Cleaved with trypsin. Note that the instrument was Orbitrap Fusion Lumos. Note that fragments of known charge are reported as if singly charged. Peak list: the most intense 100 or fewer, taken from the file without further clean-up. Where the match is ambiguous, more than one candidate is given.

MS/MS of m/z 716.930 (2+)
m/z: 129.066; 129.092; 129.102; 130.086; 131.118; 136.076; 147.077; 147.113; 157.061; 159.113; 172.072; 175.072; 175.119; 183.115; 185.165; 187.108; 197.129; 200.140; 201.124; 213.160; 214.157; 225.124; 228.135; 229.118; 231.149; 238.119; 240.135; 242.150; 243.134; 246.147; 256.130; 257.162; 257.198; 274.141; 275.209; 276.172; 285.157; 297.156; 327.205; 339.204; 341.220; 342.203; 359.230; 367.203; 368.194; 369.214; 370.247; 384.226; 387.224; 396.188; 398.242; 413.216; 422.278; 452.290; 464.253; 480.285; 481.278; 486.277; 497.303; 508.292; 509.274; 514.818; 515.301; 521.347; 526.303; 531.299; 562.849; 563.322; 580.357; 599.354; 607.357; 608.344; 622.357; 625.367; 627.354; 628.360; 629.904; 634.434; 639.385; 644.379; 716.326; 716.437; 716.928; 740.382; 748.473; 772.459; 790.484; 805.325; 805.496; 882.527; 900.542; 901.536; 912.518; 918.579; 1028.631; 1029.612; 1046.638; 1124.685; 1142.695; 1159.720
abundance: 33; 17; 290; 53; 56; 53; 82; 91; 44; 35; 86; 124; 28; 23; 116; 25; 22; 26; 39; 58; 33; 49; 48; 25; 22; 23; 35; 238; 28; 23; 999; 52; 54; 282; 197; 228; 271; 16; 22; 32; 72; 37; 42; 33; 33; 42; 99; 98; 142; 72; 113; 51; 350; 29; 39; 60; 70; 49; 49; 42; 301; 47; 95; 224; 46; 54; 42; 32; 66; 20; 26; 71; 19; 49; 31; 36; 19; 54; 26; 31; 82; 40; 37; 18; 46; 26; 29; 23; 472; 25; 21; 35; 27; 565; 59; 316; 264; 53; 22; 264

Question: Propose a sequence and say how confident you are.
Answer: SSVLQLGNIVFKK
Assignment confidence: 99%

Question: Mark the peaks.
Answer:
y1-H2O	129.102
y1-NH3	130.086
a2	147.077
y1	147.113
b2-H2O	157.061
internal SV-CO	159.113
internal GN	172.072
b2	175.072
internal VL-CO	185.165
internal SV	187.108
internal NI-CO	200.140
internal VL	213.160
internal LQ-CO	214.157
internal NI	228.135
internal LQ	242.150
a3	246.147
b3-H2O	256.130
y2-H2O	257.198
b3	274.141
y2	275.209
internal FK	276.172
internal LGN	285.157
internal NIV	327.205
internal VLQ	341.220
a4	359.230
b4-H2O	369.214
internal GNIV	384.226
b4	387.224
internal LGNI	398.242
internal QLGN	413.216
y3	422.278
y4	521.347
y11(2+)	629.904
y5	634.434
parent(2+)	716.928
y6	748.473
y7	805.496
b9	912.518
y8	918.579
y9-NH3	1029.612
y9	1046.638
y10-NH3	1142.695
y10	1159.720

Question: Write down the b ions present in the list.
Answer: b2, b3, b4 and b9.

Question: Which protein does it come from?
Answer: Myosin-11 (MYH11, P35749, Homo sapiens), residues 351 to 363 (shared; other genes: 1).

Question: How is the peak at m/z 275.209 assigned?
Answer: m/z 275.209 = y2; the last 2 residues (KK), charge 1+.

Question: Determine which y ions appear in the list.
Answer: y1, y2, y3, y4, y5, y6, y7, y8, y9, y10 and y11.